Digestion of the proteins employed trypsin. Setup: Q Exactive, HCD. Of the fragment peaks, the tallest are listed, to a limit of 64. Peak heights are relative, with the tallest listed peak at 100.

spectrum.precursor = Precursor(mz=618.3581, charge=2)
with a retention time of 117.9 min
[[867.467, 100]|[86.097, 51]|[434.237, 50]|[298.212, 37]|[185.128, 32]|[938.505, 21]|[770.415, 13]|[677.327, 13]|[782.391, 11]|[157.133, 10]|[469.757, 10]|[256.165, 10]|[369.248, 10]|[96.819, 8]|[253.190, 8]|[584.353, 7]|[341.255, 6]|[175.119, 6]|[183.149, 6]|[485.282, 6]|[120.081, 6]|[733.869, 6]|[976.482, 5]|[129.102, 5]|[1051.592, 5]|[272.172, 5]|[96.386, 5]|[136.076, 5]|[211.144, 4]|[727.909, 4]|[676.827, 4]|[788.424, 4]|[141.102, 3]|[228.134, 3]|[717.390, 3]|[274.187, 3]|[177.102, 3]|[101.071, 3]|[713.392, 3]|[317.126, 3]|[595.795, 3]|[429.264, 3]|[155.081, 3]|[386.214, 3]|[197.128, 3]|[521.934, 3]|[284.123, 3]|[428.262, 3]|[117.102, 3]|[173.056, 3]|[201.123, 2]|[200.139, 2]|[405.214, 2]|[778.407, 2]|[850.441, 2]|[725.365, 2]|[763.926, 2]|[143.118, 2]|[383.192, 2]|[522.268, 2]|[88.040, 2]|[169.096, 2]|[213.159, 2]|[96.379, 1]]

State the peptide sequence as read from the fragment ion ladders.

For precursor m/z 618.3581 and charge 2+: neutral mass 1234.702 Da.

y series from the C-terminal end, starting value H2O + H+ (19.018):
y1 175.119: +156.101 = R
y2 272.172: +97.053 = P
y3 386.214: +114.042 = N
y4 485.282: +99.068 = V
y5 584.353: +99.071 = V
y6 713.392: +129.039 = E
y7 770.415: +57.023 = G
y8 867.467: +97.052 = P
y9 938.505: +71.038 = A
y10 1051.592: +113.087 = L/I
Going from the last y ion to the whole peptide (MH+): 184.12 = possibly A + L/I (order not shown)

b series, read from the N-terminus, starting from a proton (1.007):
b2 185.128: +184.121 = possibly A + L/I (order not shown)
b3 298.212: +113.084 = L/I
b4 369.248: +71.036 = A

What the steps support is (184.121 Da)LAPGEVVNPR; they leave the rest open. L = Leu or Ile.

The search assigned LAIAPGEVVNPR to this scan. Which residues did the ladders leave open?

The gap of 184.121 is LA, calculated 184.121.
Whole peptide: calculated 1234.703 Da, measured 1234.702.

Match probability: 99%
Fragment annotation:
y1: 175.119
y2: 272.172
y3: 386.214
y4: 485.282
y5: 584.353
y6: 713.392
y7: 770.415
y8: 867.467
y8++: 434.237
y9: 938.505
y9++: 469.757
y10: 1051.592
b2: 185.128
b3: 298.212
b4: 369.248
y8-NH3: 850.441
a2: 157.133
a4: 341.255
int(AP-CO): 141.102
int(PG): 155.081
int(AP): 169.096
int(AIA): 256.165
int(PGE): 284.123
int(PGEV): 383.192
immonium L/I: 86.097